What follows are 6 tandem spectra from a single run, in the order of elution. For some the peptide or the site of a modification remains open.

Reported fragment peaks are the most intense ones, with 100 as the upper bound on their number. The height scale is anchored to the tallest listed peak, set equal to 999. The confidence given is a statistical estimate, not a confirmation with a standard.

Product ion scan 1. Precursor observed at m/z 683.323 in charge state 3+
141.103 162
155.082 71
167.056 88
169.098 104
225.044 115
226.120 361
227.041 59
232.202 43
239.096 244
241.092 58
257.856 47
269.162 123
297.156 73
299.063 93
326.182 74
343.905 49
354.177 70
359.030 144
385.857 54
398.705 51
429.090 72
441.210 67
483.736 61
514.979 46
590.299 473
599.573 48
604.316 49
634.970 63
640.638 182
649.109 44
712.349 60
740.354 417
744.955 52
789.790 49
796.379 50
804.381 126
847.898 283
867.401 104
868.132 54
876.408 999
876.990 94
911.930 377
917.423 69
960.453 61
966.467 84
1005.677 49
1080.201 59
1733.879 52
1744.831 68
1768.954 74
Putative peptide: AGPAGSQGQDGRP(ox)GPP(ox)GP(ox)SGPR, probability 10%; else AGPAGSQGQDGRP(ox)GPP(ox)GPSGP(ox)R, probability 10%; else AGPAGSQGQDGRP(ox)GP(ox)P(ox)GPSGPR, probability 10%; else something unlisted, probability 70%
Marked peaks for the first candidate:
141.10  internal PA-CO
155.08  internal GP
169.10  internal PA
226.12  b3+
269.16  a4+
297.16  b4+
326.18  a5+
354.18  b5+
398.71  y8++
441.21  b6+
483.74  y10++
590.30  y12++
640.64  y20+++
740.35  y15++
804.38  y16++
847.90  y17++
867.40  y18-H2O++
876.41  y18++
911.93  y19++
960.45  y20++
966.47  y10+

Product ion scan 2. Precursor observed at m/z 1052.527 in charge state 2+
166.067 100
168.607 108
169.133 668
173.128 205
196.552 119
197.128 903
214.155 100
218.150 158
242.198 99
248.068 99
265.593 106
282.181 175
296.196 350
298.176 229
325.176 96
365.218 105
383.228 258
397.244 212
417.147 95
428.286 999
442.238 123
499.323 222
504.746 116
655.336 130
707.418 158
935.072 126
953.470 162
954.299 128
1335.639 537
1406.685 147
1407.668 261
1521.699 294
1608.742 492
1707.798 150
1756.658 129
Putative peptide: SLPVVSN(deam)ASC(cam)TTNC(cam)LAPLAK, probability 85%; else something unlisted, probability 15%
Modifications: deamidation on N7, carbamidomethylation on C10 and carbamidomethylation on C14 | Formula: C88H150N24O31S2 | Calculated monoisotopic mass: 2103.0340 Da
Marked peaks:
169.13  internal PV-CO
173.13  a2+
197.13  internal PV
218.15  y2+
248.07  internal SC(cam)
282.18  internal LAP
296.20  internal PVV
298.18  b3+
383.23  internal PVVS
397.24  b4+
428.29  y4+
499.32  y5+
1335.64  y12+
1406.69  y13+
1521.70  y14+
1608.74  y15+
1707.80  y16+

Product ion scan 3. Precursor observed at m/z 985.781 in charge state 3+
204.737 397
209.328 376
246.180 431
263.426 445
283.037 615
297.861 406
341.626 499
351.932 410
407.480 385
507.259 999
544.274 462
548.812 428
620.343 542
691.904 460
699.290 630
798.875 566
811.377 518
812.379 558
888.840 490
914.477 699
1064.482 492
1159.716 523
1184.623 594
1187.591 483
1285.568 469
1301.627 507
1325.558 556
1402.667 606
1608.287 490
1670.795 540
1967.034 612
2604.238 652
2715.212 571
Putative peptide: HTC(cam)EGILSMANAGPNTN(deam)GSQFFIC(cam)TVK, probability 65%; else HTC(cam)EGILSMANAGPNTNGSQ(deam)FFIC(cam)TVK, probability 20%
Marked peaks for the first candidate:
246.18  y2+
507.26  y4+
620.34  y5+
798.88  y14-NH3++
811.38  b7+
914.48  y7+
1064.48  y20-NH3++
1285.57  b12+
1301.63  y11+
1325.56  b13-NH3+
1402.67  y12+
1670.80  y15+

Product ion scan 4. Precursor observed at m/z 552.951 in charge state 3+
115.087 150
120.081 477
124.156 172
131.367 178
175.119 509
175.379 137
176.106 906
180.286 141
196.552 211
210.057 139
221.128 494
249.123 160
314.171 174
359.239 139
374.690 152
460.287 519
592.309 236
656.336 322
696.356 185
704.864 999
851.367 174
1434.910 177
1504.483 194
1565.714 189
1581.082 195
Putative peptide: FTPQEVAMATVTALR with a sodium ion in place of a proton (+21.982 Da) (unlocalised), probability 40%; else something unlisted, probability 60%
Marked peaks:
120.08  Imm-F
175.12  y1+
221.13  a2+
249.12  b2+
359.24  y3+
460.29  y4+
592.31  y11++
656.34  y12++
696.36  y13-NH3++
704.86  y13++

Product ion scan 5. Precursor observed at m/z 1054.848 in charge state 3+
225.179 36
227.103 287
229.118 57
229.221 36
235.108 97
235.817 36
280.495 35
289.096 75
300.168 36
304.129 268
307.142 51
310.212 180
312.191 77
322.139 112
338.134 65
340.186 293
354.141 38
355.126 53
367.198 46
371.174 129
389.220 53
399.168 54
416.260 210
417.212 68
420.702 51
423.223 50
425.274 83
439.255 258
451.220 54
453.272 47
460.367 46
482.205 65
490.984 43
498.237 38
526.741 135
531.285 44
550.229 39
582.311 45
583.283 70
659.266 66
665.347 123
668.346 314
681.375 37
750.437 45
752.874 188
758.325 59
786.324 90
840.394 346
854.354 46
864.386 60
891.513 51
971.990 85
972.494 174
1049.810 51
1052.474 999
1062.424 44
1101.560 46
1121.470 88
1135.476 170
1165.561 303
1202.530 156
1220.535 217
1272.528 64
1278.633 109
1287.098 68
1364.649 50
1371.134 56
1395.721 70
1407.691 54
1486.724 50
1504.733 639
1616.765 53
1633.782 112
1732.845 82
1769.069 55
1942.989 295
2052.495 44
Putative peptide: YASIC(cam)QMN(-nh3)GLVPIVEPEILPDGDHDLQR, probability 65%; else something unlisted, probability 35%
Marked peaks:
227.10  internal EP
229.12  internal VE
235.11  b2+
289.10  internal C(cam)Q
304.13  b3-H2O+
310.21  internal LVP
322.14  b3+
340.19  internal PEI
367.20  internal N(-nh3)GLV
399.17  internal MN(-nh3)GL
416.26  y3+
417.21  b4-H2O+
420.70  y7++
439.26  internal PIVE
453.27  internal PEIL
526.74  y9++
531.29  y4+
583.28  y10++
665.35  internal PIVEPE
668.35  y5+
752.87  y13++
840.39  y7+
854.35  b7+
971.99  y17++
972.49  y17++ isotope
1052.47  y9+
1121.47  b10+
1165.56  y10+
1202.53  b11-H2O+
1220.54  b11+
1278.63  y11+
1364.65  y24++
1407.69  y12+
1486.72  y13-H2O+
1504.73  y13+
1616.77  y14-NH3+
1633.78  y14+
1732.85  y15+
1942.99  y17+

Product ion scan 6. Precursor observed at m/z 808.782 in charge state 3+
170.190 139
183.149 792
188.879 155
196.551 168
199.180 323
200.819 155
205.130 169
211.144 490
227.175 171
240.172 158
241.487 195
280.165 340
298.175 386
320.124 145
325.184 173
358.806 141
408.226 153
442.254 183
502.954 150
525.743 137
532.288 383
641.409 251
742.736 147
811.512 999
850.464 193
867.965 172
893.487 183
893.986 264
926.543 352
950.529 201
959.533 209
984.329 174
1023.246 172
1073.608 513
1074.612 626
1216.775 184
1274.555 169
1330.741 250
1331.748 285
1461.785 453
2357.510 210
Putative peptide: PLSVELGPGIMGSIFDGIQRPLK, probability 90%
Modifications: none | Formula: C110H182N28O31S | Calculated monoisotopic mass: 2423.3247 Da
Marked peaks:
183.15  a2+
211.14  b2+
280.17  b3-H2O+
298.18  b3+
320.12  internal FDG
325.18  internal LGPG
641.41  y5+
811.51  y7+
850.46  b9+
893.49  y17++
893.99  y17++ isotope
926.54  y8+
1073.61  y9+
1074.61  y9+ isotope
1330.74  y12+
1331.75  y12+ isotope
1461.79  y13+

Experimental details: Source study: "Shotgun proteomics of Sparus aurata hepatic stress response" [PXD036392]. Biological source: Sparus aurata. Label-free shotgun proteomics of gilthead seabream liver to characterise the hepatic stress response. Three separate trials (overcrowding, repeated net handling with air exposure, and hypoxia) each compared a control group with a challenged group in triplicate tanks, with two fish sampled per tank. Sample conditions: material: liver; trial: net handling; time: 45 days. The digesting enzyme was trypsin. For these measurements the instrument was Q Exactive.